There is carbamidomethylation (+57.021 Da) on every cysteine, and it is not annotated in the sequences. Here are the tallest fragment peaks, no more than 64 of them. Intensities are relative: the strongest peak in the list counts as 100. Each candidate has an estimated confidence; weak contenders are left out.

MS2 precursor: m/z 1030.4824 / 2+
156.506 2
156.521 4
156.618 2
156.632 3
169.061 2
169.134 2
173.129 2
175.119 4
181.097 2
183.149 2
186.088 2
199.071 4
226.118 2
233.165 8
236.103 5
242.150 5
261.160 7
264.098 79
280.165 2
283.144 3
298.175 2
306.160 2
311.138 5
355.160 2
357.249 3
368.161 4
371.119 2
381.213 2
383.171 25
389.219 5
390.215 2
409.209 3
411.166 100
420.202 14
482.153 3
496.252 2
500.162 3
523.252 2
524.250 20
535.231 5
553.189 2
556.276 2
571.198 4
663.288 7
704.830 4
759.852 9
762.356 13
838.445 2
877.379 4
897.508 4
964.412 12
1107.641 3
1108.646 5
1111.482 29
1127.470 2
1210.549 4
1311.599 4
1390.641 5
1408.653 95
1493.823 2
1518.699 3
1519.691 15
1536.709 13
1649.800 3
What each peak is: 175.119 (y1 +R), 306.160 (y2 +M), 420.202 (y3 +N), 535.231 (y4 +D), 663.288 (y5 +Q), 762.356 (y6 +V), 877.379 (y7 +D), 964.412 (y8 +S), 1111.482 (y9 +F), 1210.549 (y10 +V), 1311.599 (y11 +T), 1408.653 (y12 +P), 704.830 (y12²⁺), 1536.709 (y13 +Q), 1649.800 (y14 +I), 264.098 (b2 +(+43.01)-GY), 411.166 (b3 +F), 524.250 (b4 +I), 1390.641 (y12-H2O), 1518.699 (y13-H2O), 1519.691 (y13-NH3), 759.852 (y13-H2O²⁺), 236.103 (a2), 383.171 (a3), 496.252 (a4), 226.118 (QP internal), 233.165 (FI-CO internal), 242.150 (IQ internal), 261.160 (FI internal), 280.165 (PTV-H2O internal), 283.144 (YF-CO internal), 298.175 (PTV internal), 311.138 (YF internal), 389.219 (FIQ internal)
Proposed peptides: {"(+43.01)-GYFIQPTVFSDVQDNMR": 0.90}
Elemental formula: C91H134N24O29S
Theoretical neutral mass: 2058.9469 Da
Bond coverage: 15 of 16
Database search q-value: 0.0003
Stretches of unproven order: G1-Y2

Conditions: Origin (species): Nematostella vectensis. Protease for the digest: trypsin. Spectra from Q Exactive, fragmentation method HCD.